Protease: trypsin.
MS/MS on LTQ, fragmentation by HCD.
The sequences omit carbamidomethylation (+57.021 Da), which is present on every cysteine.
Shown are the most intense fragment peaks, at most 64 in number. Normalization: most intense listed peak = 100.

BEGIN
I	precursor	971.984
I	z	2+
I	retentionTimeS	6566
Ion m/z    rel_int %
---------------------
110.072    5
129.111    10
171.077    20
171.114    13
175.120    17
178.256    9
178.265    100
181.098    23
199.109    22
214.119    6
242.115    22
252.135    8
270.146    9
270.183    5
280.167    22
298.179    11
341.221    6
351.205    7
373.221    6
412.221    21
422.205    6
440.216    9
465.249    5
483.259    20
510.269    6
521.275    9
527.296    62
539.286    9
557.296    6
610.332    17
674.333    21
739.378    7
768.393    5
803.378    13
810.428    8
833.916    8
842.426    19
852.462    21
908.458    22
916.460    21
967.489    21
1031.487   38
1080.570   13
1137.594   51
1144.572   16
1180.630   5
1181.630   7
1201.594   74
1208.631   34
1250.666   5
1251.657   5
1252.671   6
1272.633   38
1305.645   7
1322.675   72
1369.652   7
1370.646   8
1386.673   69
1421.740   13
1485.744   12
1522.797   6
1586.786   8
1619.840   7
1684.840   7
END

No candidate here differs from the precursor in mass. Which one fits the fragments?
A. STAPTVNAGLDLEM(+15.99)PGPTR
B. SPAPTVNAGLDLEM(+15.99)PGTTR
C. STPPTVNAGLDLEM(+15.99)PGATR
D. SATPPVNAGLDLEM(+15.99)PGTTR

A, peptide STAPTVNAGLDLEM(+15.99)PGPTR. b and y ion matches: 15 for A, 1 for B, 2 for C and 3 for D.

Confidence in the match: 0.99
Labelled peaks: y(1) 175.120 | y(3) 373.221 | y(5) 527.296 | y(6) 674.333 | y(7) 803.378 | y(8) 916.460 | y(9) 1031.487 | y(10) 1144.572 | y(11) 1201.594 | y(12) 1272.633 | y(13) 1386.673 | y(14) 1485.744 | y(15) 1586.786 | y(16)++ 842.426 | b(6) 557.296 | y(5)-NH3 510.269 | y(6)-CH4SO 610.332 | y(7)-CH4SO 739.378 | y(8)-CH4SO 852.462 | y(9)-CH4SO 967.489 | y(10)-CH4SO 1080.570 | y(11)-CH4SO 1137.594 | y(12)-CH4SO 1208.631 | y(13)-CH4SO 1322.675 | y(13)-NH3 1369.652 | y(14)-CH4SO 1421.740 | y(15)-CH4SO 1522.797 | y(16)-CH4SO 1619.840 | y(16)-CH4SO++ 810.428 | y(16)-NH3++ 833.916 | b(2)-H2O 171.077 | b(3)-H2O 242.115 | b(5)-H2O 440.216 | b(6)-H2O 539.286 | internal GL 171.114 | internal PT-H2O 181.098 | internal PT 199.109 | internal VN 214.119 | internal PGP 252.135 | internal TAP 270.146 | internal PTV-H2O 280.167 | internal PTV 298.179 | internal PTVN 412.221 | internal PTVNA 483.259 | y(13)-NH3 iso1 1370.646